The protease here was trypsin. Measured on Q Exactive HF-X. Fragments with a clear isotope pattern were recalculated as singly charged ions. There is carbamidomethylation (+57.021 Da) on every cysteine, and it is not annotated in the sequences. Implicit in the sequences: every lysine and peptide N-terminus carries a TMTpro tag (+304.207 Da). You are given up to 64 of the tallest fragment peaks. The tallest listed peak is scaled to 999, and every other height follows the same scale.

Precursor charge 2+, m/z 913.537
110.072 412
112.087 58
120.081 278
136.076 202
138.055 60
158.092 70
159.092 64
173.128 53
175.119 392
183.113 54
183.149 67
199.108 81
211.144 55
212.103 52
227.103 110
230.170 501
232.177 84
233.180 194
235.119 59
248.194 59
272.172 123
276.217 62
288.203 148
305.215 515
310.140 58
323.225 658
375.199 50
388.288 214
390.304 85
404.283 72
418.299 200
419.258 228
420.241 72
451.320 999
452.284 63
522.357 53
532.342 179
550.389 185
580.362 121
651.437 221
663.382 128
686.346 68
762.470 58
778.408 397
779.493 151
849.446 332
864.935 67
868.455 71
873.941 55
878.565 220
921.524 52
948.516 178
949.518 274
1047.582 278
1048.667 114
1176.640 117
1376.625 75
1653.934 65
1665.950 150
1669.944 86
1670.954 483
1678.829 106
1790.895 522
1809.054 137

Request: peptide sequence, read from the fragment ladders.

The precursor ion at m/z 913.537 carries charge 2+, so its neutral mass is 1825.059 Da.

y series (read from the C-terminus; start 19.018, water plus a proton):
y1 451.320: +432.302 = K(+304.21)
y2 550.389: +99.069 = V
y3 651.437: +101.048 = T
y4 779.493: +128.056 = Q
y5 878.565: +99.072 = V
y7 1048.667: +170.102 = perhaps A + V, or G + L/I (order unknown)
Step from the last y ion to MH+: 777.40 = a stretch that the mass alone does not identify

With a proton (1.007) as the starting point, the b ladder from the N-terminus reads:
b1 419.258: +418.251 = N with the terminal +304.21
b2 532.342: +113.084 = L/I
b3 663.382: +131.040 = M
b4 778.408: +115.026 = a gap consistent with D
b5 849.446: +71.038 = A
b6 948.516: +99.070 = V
b7 1047.582: +99.066 = V

From these steps alone: NLM<115.026>AVVQTVK. Leu and Ile weigh the same, so both are written L.

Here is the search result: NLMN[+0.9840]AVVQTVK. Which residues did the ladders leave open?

Gap 115.026 -> N[+0.9840] (115.027)
Whole peptide: calculated 1825.063 Da, measured 1825.059.

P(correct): 0.99
Marked peaks: 451.320 y1, 305.215 cleaved tag, 778.408 b4, 849.446 b5, 1047.582 b7, 419.258 b1, 651.437 y3, 878.565 y5, 550.389 y2, 532.342 b2, 948.516 b6, 779.493 y4, 663.382 b3, 1048.667 y7, 762.470 y4-NH3